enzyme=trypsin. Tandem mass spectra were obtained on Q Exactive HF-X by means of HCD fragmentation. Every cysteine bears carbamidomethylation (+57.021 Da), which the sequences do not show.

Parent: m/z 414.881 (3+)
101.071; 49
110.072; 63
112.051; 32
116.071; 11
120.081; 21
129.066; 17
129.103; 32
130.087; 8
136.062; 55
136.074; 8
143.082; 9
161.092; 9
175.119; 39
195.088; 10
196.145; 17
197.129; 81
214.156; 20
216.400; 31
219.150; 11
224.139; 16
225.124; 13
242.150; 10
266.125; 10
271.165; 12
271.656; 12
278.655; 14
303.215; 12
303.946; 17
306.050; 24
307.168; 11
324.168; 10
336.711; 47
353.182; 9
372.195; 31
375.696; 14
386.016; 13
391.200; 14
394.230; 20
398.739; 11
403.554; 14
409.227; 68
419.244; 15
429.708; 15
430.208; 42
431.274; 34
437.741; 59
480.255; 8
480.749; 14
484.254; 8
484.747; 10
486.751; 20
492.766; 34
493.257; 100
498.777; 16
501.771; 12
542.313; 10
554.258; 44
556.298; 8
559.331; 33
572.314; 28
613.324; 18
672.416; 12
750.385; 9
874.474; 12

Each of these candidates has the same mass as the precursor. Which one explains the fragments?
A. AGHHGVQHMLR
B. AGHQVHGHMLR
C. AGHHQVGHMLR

Answer: B

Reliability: secure
Explained peaks: 101.07 (a2), 110.07 (H immonium), 129.07 (b2), 175.12 (y1), 266.13 (b3), 278.66 (y4^2+), 307.17 (y5^2+), 372.20 (y9^3+), 375.70 (y6^2+), 391.20 (y10^3+), 419.24 (y3), 480.75 (y8-NH3^2+), 493.26 (b5), 556.30 (y4), 613.32 (y5), 750.39 (y6)